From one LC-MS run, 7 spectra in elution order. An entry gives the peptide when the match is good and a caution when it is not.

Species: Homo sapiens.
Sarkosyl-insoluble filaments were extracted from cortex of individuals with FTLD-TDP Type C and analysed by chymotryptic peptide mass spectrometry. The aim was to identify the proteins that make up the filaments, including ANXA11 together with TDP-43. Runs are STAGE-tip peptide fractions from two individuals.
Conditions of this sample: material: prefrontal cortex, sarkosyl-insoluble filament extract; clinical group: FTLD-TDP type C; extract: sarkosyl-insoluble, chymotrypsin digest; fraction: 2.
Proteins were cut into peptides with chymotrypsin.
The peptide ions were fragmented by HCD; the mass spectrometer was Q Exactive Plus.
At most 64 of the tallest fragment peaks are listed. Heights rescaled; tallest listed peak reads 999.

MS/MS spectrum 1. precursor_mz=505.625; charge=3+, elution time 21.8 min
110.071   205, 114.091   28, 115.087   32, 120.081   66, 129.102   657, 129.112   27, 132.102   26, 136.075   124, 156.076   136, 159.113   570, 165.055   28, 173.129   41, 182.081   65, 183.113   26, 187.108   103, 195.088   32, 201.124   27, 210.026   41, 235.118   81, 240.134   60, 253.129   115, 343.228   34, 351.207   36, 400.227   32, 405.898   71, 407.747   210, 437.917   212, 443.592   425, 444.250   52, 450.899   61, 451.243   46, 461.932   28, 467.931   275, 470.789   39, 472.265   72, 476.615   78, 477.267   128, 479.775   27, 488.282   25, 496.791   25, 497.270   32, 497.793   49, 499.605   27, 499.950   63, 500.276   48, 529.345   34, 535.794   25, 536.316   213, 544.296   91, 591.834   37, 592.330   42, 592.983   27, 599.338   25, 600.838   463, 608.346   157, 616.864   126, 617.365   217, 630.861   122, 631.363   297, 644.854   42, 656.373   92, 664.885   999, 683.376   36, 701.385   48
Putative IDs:
1. SVKEKEERGIARL: confident, 99%
Marked peaks:
114.091  y(1)-18
129.112  R immonium
132.102  y(1)
159.113  a(2)
187.108  b(2)
343.228  y(6)^2
407.747  y(7)^2
443.592  y(11)^3
444.250  b(4)
472.265  y(8)^2
476.615  y(12)^3
499.950  precursor-17^3
529.345  y(5)
536.316  y(9)^2
591.834  y(10)-18^2
592.330  y(10)-17^2
600.838  y(10)^2
656.373  y(11)-17^2
664.885  y(11)^2
683.376  b(6)-18
701.385  b(6)

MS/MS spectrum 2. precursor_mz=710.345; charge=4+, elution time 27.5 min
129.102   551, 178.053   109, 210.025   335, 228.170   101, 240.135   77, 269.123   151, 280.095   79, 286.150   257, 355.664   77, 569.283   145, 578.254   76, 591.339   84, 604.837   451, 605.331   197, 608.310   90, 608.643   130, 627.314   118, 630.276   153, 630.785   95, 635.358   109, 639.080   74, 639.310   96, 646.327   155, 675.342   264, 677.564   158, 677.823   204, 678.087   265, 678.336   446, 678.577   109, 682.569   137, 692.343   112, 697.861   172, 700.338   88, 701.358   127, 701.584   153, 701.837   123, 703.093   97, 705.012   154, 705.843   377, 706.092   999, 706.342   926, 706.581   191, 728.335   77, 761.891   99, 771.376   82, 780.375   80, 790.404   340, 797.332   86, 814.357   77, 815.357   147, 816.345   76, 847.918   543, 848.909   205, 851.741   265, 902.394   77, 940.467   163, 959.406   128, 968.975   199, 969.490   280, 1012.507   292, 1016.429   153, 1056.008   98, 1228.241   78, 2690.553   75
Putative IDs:
1. ERPSGNSSSGGKN(deam)GQGEPARVRC(cam)SHLL: probable, 90%
Marked peaks:
269.123  b(2)-17
286.150  b(2)
355.664  b(7)-18^2
604.837  y(10)^2
608.310  y(16)^3
608.643  y(16)^3+i
627.314  y(17)^3
630.276  b(13)^2
646.327  y(18)^3
675.342  y(19)^3
697.861  y(12)^2
705.843  precursor-18^4
706.092  precursor-17^4
706.342  precursor-17^4+i
728.335  b(7)
761.891  y(13)^2
771.376  y(22)^3
790.404  y(14)^2
797.332  b(8)-18
815.357  b(8)
847.918  y(15)^2
851.741  y(25)^3
902.394  b(9)
940.467  y(17)^2
959.406  b(10)
968.975  y(18)^2
1012.507  y(19)^2
1016.429  b(11)
1056.008  y(20)^2

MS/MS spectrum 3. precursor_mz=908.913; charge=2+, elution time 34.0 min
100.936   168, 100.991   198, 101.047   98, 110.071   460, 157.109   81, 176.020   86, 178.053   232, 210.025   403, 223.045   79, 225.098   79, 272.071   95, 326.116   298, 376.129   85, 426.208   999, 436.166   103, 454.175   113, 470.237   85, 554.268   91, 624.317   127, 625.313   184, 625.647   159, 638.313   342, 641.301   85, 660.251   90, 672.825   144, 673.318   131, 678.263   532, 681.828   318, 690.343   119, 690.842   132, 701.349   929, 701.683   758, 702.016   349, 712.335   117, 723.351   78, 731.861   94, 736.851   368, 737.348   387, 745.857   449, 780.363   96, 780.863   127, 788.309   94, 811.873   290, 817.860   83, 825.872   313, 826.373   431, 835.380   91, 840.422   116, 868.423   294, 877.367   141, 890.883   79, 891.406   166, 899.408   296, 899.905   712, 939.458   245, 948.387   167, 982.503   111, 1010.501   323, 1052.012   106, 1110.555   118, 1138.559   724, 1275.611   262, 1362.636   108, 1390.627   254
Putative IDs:
1. RGPN(deam)GASAGVAAQHSQC(cam)F via the M+1 peak: possible, 50%
Marked peaks:
110.071  H immonium
225.098  int. HS
326.116  y(2)
376.129  int. SQC(cam)
426.208  b(4)
436.166  y(3)-18
454.175  y(3)
470.237  b(11)^2
554.268  b(6)
638.313  b(14)^2
641.301  b(7)
660.251  y(5)-18
672.825  b(15)-18^2
673.318  b(15)-17^2
678.263  y(5)
681.828  b(15)^2
712.335  b(8)
736.851  b(16)-18^2
737.348  b(16)-17^2
745.857  b(16)^2
788.309  y(6)-18
825.872  b(17)^2
826.373  b(17)^2+i
868.423  b(10)
877.367  y(7)
899.408  precursor-18^2
899.905  precursor-17^2
939.458  b(11)
948.387  y(8)
982.503  a(12)
1010.501  b(12)
1110.555  a(13)
1138.559  b(13)
1275.611  b(14)
1362.636  b(15)
1390.627  y(14)

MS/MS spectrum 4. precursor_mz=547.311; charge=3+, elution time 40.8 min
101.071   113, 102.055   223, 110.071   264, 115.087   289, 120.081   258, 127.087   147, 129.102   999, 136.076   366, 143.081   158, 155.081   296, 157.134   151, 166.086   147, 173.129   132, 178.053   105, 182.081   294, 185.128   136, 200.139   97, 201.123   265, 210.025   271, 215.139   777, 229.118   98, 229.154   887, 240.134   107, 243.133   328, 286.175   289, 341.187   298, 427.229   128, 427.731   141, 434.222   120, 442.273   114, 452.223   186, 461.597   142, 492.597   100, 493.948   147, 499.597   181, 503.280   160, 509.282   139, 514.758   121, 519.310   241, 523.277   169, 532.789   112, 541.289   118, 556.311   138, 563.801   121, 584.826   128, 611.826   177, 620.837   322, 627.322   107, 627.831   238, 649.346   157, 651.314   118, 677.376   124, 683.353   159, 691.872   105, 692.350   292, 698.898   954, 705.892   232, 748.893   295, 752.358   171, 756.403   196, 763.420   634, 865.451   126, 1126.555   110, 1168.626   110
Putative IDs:
1. LEGKRAVEDKNIGPL via the M+1 peak: probable, 90%
Marked peaks:
102.055  E immonium
215.139  a(2)
229.154  y(2)
243.133  b(2)
286.175  y(3)
509.282  y(14)^3
611.826  b(11)-18^2
620.837  b(11)^2
677.376  b(12)^2
698.898  y(13)^2
705.892  b(13)^2
763.420  y(14)^2

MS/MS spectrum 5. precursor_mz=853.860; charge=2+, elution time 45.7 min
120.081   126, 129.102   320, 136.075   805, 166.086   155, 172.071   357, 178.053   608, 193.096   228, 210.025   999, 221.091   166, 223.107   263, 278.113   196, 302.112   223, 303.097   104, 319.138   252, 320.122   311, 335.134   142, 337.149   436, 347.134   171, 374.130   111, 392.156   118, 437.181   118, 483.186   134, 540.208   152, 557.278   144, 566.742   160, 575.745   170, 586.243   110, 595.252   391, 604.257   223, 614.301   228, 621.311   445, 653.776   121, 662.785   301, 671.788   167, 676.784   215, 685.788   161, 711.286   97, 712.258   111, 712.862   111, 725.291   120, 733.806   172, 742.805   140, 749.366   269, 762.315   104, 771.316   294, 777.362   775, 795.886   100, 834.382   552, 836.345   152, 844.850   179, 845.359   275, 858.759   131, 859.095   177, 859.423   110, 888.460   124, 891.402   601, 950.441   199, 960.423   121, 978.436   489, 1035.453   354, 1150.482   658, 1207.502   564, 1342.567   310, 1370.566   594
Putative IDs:
1. GGSR(me2)GGGGYGGSGDGYNGF: likely, 80%
Marked peaks:
120.081  F immonium
136.075  Y immonium
166.086  y(1)
172.071  int. NG
193.096  int. GY-28
221.091  int. GY
223.107  y(2)
278.113  int. YN
319.138  y(3)-18
320.122  y(3)-17
335.134  int. GYN
337.149  y(3)
392.156  int. GYNG
483.186  y(4)-17
540.208  y(5)-17
557.278  b(7)
566.742  b(14)-18^2
575.745  b(14)^2
595.252  b(15)-18^2
604.257  b(15)^2
614.301  b(8)
676.784  b(16)-18^2
685.788  b(16)^2
712.258  y(7)-17
733.806  b(17)-18^2
742.805  b(17)^2
749.366  a(9)
762.315  b(18)-18^2
771.316  b(18)^2
777.362  b(9)
834.382  b(10)
844.850  precursor-18^2
845.359  precursor-18^2+i
891.402  b(11)
950.441  a(12)
960.423  b(12)-18
978.436  b(12)
1035.453  b(13)
1150.482  b(14)
1207.502  b(15)
1342.567  a(16)
1370.566  b(16)

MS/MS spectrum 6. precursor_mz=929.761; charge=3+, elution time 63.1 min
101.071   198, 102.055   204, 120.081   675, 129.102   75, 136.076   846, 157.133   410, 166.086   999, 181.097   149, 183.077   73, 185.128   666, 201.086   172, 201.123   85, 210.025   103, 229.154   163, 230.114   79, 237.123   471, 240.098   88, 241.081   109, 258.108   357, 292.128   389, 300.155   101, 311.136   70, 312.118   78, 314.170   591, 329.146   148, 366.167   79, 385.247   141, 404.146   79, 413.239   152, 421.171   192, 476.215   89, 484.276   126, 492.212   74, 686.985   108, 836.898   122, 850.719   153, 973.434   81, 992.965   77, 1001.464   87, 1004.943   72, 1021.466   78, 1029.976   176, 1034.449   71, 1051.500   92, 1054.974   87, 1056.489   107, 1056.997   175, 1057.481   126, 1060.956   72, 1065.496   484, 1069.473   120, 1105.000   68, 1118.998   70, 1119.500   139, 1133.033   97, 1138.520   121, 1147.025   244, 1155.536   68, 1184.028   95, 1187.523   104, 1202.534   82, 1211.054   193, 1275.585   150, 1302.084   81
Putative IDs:
1. LAEVAC(cam)GDDRKQTIDNSQGAYQEAF via the M+1 peak: confident, 99%
Marked peaks:
101.071  Q immonium
102.055  E immonium
120.081  F immonium
136.076  Y immonium
157.133  a(2)
166.086  y(1)
183.077  int. AE-18
185.128  b(2)
201.086  int. AE
230.114  int. QT
237.123  y(2)
240.098  int. QE-18
258.108  int. QE
292.128  int. YQ
300.155  int. AEV
311.136  int. QEA-18
314.170  b(3)
329.146  int. QEA
366.167  y(3)
385.247  a(4)
413.239  b(4)
421.171  int. YQE
476.215  y(4)-18
484.276  b(5)
492.212  int. AYQE
836.898  b(15)^2
1001.464  b(18)^2
1021.466  b(19)-17^2
1029.976  b(19)^2
1056.489  b(20)-18^2
1056.997  b(20)-18^2+i
1065.496  b(20)^2
1069.473  b(10)-18
1138.520  b(21)-17^2
1147.025  b(21)^2
1187.523  y(21)^2
1202.534  b(22)-17^2
1211.054  b(22)^2
1275.585  b(23)^2
1302.084  b(24)-18^2

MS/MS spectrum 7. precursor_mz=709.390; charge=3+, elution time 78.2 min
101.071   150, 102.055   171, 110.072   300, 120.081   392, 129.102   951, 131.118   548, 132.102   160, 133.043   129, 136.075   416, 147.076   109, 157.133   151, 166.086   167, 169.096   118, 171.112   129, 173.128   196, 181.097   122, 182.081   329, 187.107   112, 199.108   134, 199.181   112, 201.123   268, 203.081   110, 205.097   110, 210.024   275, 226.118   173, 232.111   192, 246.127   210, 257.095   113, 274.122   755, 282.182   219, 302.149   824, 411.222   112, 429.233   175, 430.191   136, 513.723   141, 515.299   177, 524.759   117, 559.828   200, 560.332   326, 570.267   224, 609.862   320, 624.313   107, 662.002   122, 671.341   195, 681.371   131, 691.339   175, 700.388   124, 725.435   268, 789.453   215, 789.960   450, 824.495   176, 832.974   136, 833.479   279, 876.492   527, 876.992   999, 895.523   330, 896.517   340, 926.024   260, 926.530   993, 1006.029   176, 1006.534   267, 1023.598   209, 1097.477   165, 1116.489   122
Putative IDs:
1. LC(cam)VSSPTIKDKPVQIRPW via the M+2 peak: probable, 90%
Marked peaks:
101.071  Q immonium
133.043  C(cam) immonium
205.097  y(1)
246.127  a(2)
274.122  b(2)
302.149  y(2)
789.453  y(13)^2
789.960  y(13)^2+i
832.974  y(14)^2
833.479  y(14)^2+i
876.492  y(15)^2
876.992  y(15)^2+i
895.523  y(7)
926.024  y(16)^2
926.530  y(16)^2+i
1006.029  y(17)^2
1006.534  y(17)^2+i
1023.598  y(8)